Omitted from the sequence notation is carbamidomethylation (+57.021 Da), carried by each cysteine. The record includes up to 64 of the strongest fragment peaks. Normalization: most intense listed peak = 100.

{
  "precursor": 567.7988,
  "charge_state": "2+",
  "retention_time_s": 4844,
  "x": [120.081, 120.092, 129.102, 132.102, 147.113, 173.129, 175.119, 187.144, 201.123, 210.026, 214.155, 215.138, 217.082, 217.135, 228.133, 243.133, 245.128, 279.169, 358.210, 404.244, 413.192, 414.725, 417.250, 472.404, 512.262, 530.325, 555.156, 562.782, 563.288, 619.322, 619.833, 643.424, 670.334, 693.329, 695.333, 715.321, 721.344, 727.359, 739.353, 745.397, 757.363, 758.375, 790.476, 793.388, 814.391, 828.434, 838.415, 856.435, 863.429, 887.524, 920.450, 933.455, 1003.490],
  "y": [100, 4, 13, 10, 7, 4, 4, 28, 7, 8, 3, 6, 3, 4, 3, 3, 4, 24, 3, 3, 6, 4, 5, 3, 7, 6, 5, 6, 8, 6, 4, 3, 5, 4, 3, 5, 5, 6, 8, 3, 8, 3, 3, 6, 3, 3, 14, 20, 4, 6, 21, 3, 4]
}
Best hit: FQHVGTSVFL
How sure: 99%
Mods: none; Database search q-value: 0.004; Observed mass: 1133.583 Da; Specificity: one end was not made by the enzyme
Identified fragments: 120.081 Imm-F, 279.169 y2, 856.435 b8, 838.415 b8-18, 132.102 y1, 757.363 b7, 739.353 b7-18, 512.262 b4, 413.192 b3, 670.334 b6, 1003.490 b9, 828.434 a8

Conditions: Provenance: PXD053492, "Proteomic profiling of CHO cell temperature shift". The sample under study is from Cricetulus griseus. The study asks how lowering culture temperature changes the proteome of a monoclonal antibody-producing CHO-K1 cell line. Shake-flask cultures were grown at 37 °C, and after 48 h some flasks were shifted to 31 °C while the others stayed at 37 °C. Cells were sampled for label-free LC-MS/MS proteomics. Sample conditions: strain: CHO-K1 (monoclonal antibody producing); material: cells; medium: SFM-II; treatment: 37 °C (no shift). Digestion of the proteins employed trypsin. Instrument used: Orbitrap Eclipse. Fragmentation used: HCD.